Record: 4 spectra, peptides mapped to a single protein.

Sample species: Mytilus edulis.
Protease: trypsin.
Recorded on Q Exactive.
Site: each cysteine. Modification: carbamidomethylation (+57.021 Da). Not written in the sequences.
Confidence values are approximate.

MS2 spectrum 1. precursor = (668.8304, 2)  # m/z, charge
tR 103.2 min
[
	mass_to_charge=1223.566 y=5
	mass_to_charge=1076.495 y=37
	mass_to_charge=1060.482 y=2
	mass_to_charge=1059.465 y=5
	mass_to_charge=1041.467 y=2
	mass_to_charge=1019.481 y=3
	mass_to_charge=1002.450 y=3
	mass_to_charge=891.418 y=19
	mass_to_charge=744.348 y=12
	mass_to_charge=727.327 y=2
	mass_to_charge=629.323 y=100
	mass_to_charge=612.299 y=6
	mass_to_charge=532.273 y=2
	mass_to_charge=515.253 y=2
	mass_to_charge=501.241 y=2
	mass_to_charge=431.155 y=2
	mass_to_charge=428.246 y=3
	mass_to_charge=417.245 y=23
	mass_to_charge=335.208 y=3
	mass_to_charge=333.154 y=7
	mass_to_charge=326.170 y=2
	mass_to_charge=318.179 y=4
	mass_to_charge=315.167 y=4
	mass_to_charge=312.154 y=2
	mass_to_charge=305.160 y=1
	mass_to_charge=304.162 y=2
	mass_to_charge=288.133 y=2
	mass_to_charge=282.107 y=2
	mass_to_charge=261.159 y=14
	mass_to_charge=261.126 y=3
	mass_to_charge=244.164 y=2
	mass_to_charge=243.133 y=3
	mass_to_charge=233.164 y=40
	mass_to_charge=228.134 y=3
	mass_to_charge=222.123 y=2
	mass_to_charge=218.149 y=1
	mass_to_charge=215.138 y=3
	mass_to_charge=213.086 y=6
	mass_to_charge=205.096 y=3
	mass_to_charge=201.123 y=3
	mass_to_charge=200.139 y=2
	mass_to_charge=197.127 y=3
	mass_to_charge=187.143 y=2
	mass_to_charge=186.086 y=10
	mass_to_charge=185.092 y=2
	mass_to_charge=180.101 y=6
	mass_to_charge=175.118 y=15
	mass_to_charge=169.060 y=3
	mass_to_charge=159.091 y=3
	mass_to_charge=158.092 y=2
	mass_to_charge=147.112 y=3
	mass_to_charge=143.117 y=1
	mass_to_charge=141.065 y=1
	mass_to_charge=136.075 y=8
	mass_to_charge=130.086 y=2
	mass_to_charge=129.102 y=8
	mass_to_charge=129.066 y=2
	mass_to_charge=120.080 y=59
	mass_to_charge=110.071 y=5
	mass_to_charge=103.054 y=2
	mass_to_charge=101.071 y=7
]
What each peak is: 175.118: y1; 304.162: y2; 417.245: y3; 532.273: y4; 629.323: y5; 315.167: y5(2+); 744.348: y6; 891.418: y7; 1019.481: y8; 1076.495: y9; 1223.566: y10; 261.159: b2; 318.179: b3; 158.092: y1-NH3; 727.327: y6-NH3; 1002.450: y8-NH3; 501.241: y8-H2O(2+); 1059.465: y9-NH3; 233.164: a2; 185.092: internal-DP-CO; 186.086: internal-GQ; 205.096: internal-FG; 213.086: internal-DP; 215.138: internal-LE-CO; 243.133: internal-LE; 326.170: internal-PDL; 333.154: internal-FGQ; 101.071: imm(Q); 120.080: imm(F)
Match: LFGQFDPDLER (confidence 99%)

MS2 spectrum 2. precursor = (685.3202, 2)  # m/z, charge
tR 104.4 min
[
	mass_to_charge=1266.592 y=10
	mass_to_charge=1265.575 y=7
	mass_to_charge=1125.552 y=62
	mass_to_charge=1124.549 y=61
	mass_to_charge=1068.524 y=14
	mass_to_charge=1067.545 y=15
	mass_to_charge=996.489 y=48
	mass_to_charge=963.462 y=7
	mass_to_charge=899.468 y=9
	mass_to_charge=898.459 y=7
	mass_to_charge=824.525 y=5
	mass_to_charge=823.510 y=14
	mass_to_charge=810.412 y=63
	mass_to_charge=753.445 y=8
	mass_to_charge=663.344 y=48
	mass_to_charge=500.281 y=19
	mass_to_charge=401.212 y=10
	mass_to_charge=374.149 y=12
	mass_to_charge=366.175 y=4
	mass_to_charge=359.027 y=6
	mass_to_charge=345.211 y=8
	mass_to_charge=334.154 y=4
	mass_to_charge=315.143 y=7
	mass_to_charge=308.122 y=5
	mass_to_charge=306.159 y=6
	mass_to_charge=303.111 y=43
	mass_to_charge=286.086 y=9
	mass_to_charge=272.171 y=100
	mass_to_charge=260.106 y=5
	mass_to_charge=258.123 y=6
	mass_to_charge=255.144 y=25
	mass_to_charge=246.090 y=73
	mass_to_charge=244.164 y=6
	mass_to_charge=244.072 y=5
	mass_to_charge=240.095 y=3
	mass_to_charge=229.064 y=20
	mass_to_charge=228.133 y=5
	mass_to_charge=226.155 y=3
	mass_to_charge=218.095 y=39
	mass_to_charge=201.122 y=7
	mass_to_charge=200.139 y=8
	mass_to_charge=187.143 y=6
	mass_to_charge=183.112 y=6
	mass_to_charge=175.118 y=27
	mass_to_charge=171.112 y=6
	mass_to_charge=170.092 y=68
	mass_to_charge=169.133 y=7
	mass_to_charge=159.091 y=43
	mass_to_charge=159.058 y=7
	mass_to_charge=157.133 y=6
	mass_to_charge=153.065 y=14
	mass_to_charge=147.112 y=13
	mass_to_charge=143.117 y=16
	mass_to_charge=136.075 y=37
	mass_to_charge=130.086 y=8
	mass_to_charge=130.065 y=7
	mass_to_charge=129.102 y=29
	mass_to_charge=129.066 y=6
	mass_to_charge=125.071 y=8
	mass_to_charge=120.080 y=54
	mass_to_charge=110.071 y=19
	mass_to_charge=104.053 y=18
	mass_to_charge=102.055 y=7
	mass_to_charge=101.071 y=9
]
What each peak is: 175.118: y1; 272.171: y2; 401.212: y3; 500.281: y4; 663.344: y5; 810.412: y6; 996.489: y7; 1124.549: y9; 246.090: b2; 303.111: b3; 374.149: b4; 255.144: y2-NH3; 229.064: b2-NH3; 286.086: b3-NH3; 218.095: a2; 101.071: internal-GA-CO; 129.066: internal-GA; 258.123: internal-AW; 260.106: internal-MGA; 306.159: internal-WF-CO; 315.143: internal-GAW; 334.154: internal-WF; 102.055: imm(E); 104.053: imm(M); 120.080: imm(F); 136.075: imm(Y); 159.091: imm(W); 1125.552: y9 13C
Match: NMGAWFYVEPR (confidence 99%)

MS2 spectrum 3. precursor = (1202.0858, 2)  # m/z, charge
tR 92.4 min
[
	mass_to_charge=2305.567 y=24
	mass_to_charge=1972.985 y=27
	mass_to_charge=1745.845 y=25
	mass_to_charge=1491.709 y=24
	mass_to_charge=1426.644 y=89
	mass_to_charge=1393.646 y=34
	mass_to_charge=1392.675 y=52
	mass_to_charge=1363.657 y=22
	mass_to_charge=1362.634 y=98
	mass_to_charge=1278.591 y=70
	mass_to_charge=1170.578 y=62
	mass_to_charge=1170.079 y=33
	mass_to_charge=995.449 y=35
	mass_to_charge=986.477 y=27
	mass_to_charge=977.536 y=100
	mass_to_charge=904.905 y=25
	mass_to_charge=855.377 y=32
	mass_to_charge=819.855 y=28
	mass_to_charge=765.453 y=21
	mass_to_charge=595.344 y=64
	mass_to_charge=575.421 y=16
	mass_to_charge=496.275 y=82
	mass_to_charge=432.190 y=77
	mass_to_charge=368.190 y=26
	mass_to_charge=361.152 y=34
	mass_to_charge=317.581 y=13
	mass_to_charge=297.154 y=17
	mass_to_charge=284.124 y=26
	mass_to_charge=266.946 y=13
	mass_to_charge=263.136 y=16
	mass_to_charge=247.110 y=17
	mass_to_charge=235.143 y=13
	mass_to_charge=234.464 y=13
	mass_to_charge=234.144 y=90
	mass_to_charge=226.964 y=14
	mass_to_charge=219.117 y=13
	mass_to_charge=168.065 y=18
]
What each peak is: 234.144: y2; 496.275: y4; 595.344: y5; 765.453: y7; 977.536: y9; 1392.675: y13; 1491.709: y14; 986.477: y18(2+); 247.110: b2; 361.152: b3; 432.190: b4; 1426.644: b13; 819.855: b15(2+); 855.377: b16(2+); 904.905: b17(2+); 297.154: b3-CH4SO; 368.190: b4-CH4SO; 1362.634: b13-CH4SO; 219.117: a2; 1170.079: p-CH4SO(2+); 235.143: internal-VY-CO; 263.136: internal-VY; 284.124: internal-PDA; 1170.578: p-CH4SO(2+) 13C
Match: M[+15.9949]VNAPVFHVNADDPDAVVYVSK (confidence 99%)

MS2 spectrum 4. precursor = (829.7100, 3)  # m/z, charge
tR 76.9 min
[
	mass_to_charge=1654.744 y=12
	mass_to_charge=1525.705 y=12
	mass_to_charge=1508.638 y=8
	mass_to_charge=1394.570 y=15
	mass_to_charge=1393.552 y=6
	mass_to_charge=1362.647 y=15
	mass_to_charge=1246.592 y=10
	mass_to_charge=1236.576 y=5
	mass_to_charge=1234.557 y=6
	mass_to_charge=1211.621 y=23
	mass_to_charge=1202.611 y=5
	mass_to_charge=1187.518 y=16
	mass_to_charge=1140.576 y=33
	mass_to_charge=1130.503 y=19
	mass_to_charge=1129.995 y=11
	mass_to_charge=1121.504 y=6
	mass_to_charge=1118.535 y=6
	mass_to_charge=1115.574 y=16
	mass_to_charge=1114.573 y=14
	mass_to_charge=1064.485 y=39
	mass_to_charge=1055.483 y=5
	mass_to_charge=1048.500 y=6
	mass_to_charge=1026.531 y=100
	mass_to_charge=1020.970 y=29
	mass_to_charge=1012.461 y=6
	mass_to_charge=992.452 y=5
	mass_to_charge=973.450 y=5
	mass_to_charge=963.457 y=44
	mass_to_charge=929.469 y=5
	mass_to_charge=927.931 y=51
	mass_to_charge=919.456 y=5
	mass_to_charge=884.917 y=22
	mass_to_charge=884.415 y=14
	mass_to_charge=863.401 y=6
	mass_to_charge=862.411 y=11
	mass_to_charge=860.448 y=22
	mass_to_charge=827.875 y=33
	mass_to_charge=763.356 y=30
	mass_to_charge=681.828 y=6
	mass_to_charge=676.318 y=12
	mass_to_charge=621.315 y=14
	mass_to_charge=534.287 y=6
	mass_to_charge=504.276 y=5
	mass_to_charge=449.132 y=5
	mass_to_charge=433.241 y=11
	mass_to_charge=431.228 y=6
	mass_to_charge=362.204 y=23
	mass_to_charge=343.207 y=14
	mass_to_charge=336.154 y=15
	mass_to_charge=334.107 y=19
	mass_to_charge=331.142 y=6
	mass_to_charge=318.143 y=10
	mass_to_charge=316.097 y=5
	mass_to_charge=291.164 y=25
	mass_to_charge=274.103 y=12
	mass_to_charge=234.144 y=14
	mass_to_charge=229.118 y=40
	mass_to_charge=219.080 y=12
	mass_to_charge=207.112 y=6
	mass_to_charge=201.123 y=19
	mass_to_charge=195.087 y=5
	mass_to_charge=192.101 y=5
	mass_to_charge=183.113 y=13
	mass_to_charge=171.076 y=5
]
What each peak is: 234.144: y2; 291.164: y3; 362.204: y4; 433.241: y5; 534.287: y6; 621.315: y7; 860.448: y10; 1202.611: y13; 1362.647: y14; 681.828: y14(2+); 1525.705: y15; 763.356: y15(2+); 1654.744: y16; 827.875: y16(2+); 884.415: y17(2+); 927.931: y18(2+); 963.457: y19(2+); 1020.970: y20(2+); 1064.485: y21(2+); 1129.995: y22(2+); 1187.518: y23(2+); 229.118: b2; 1012.461: y20-NH3(2+); 1055.483: y21-H2O(2+); 1121.504: y22-NH3(2+); 201.123: a2; 219.080: internal-MS; 274.103: internal-SDA; 316.097: internal-DMS-H2O; 334.107: internal-DMS; 449.132: internal-DMSD; 884.917: y17(2+) 13C; 1130.503: y22(2+) 13C
Match: LDMSDASIEYCGREPAASTAAGSK (confidence 99%)

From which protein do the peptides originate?
oxoglutarate dehydrogenase (succinyl-transferring) (MEDL_47223, A0A8S3TLU8).

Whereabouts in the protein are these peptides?
LFGQFDPDLER (83-93), MVNAPVFHVNADDPDAVVYVSK (221-242), NMGAWFYVEPR (714-724), LDMSDASIEYCGREPAASTAAGSK (732-755).

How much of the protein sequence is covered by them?
They account for 68 of the protein's 774 residues (9%).